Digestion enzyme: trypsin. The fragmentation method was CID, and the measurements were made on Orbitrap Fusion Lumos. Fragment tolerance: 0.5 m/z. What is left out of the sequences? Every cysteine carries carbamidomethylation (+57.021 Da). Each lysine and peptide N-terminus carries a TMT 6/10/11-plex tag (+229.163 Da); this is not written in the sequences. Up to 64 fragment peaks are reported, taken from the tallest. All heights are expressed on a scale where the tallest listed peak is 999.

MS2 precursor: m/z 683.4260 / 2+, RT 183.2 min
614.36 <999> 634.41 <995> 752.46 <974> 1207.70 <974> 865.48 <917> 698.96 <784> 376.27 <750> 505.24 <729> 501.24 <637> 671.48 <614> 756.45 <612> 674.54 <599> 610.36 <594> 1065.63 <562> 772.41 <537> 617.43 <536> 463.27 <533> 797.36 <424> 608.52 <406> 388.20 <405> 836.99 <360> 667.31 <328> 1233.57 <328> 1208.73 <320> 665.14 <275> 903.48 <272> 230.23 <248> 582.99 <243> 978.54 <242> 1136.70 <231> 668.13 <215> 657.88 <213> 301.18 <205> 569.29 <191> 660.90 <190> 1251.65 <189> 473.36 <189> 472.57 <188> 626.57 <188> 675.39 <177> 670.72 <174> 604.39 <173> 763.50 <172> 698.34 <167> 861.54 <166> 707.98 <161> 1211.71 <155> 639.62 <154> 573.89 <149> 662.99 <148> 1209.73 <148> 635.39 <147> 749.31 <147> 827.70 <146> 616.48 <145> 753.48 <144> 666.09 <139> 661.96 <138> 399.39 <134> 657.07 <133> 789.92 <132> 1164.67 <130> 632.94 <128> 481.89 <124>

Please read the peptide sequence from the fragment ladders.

Precursor at m/z 683.4260 and 2+, hence neutral mass 1364.837 Da.

Start at 19.018 (water plus a proton) and follow the y series from the C-terminus:
y1 376.27: +357.25 = K(+229.16)
y2 463.27: +87.00 = S
y3 610.36: +147.09 = F
y5 752.46: +142.10 = maybe A + A
y6 865.48: +113.02 = L/I
y7 978.54: +113.06 = L/I
y8 1065.63: +87.09 = S
MH+ - last y ion: 300.21 = A with the terminal +229.16

b ladder, starting at 1.007 for a proton, read from the N-terminus:
b1 301.18: +300.17 = A with the terminal +229.16
b2 388.20: +87.02 = S
b3 501.24: +113.04 = L/I
b4 614.36: +113.12 = L/I
b6 756.45: +142.09 = maybe A + A
b7 903.48: +147.03 = F
Subtracting water and the last b ion from MH+: 444.35 = possibly K(+229.16) + S (order not shown)

So far the sequence reads ASLL(142.09 Da)FSK, with masses in place of the unread parts. Read L as L or I.

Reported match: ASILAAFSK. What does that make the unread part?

AA accounts for the 142.09 gap (calc. 142.074).
Total: 1364.843 Da calculated, 1364.837 Da from the precursor.

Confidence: 99%
Fragment ions: y1 = 376.27, y2 = 463.27, y3 = 610.36, y5 = 752.46, y6 = 865.48, y7 = 978.54, y8 = 1065.63, b1 = 301.18, b2 = 388.20, b3 = 501.24, b4 = 614.36, b6 = 756.45, b7 = 903.48, a3 = 473.36, precursor-H2O^2 = 674.54, y5 13C = 753.48